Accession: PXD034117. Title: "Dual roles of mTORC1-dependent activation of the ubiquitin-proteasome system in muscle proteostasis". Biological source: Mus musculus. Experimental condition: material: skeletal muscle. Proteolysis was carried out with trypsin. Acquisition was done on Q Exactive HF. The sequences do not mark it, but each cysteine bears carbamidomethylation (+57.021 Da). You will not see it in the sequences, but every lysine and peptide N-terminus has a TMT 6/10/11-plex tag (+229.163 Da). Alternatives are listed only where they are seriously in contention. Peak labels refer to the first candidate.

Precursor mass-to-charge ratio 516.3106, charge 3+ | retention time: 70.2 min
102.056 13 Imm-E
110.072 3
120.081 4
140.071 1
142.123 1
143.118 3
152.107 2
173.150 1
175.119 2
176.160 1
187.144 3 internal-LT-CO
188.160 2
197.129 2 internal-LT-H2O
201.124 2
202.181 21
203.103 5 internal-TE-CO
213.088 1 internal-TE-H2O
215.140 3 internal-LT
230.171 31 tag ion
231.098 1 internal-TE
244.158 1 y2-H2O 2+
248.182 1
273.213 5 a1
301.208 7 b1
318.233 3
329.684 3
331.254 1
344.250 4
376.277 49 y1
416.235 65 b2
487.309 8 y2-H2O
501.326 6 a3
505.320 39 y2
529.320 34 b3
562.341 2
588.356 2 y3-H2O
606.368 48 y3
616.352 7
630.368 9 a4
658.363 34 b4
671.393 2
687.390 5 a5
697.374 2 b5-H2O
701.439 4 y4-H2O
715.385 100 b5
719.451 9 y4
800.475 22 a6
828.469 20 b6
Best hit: ADIEGLLTEK
Confidence: almost certain, 99%
Close rivals: nothing close
PTMs: only the fixed ones; Bonds covered: 9 of 9; From protein: Golgin subfamily A member 4 (Golga4, Q91VW5); Location: 1326-1335; Precursor neutral mass: 1545.910 Da; Residues whose order the peaks leave open: none